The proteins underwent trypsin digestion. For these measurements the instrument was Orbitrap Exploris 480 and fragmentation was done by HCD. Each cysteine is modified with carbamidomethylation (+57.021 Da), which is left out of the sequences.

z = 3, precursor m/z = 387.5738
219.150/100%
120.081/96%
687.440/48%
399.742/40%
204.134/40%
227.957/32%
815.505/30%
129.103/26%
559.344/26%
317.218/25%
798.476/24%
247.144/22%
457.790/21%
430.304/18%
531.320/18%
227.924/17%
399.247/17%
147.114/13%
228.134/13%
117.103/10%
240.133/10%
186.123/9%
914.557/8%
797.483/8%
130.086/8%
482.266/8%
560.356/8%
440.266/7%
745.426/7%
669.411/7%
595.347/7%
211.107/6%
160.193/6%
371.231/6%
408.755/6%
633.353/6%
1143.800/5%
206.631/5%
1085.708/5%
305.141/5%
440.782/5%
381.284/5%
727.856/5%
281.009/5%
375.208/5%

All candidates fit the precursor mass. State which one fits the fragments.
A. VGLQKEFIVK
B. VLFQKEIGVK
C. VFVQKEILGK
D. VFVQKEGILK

The peptide is VFVQKEILGK (C).

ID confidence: firm
Fragment matches: 120.081 imm(F), 129.103 y1-H2O+, 130.086 y1-NH3+, 147.114 y1+, 186.123 y2-H2O+, 204.134 y2+, 219.150 a2+, 228.134 internal-VQ, 247.144 b2+, 317.218 y3+, 371.231 internal-KEI, 399.247 y7-H2O++, 399.742 y7-NH3++, 430.304 y4+, 457.790 y8++, 531.320 y9++, 559.344 y5+, 687.440 y6+, 797.483 y7-H2O+, 798.476 y7-NH3+, 815.505 y7+, 914.557 y8+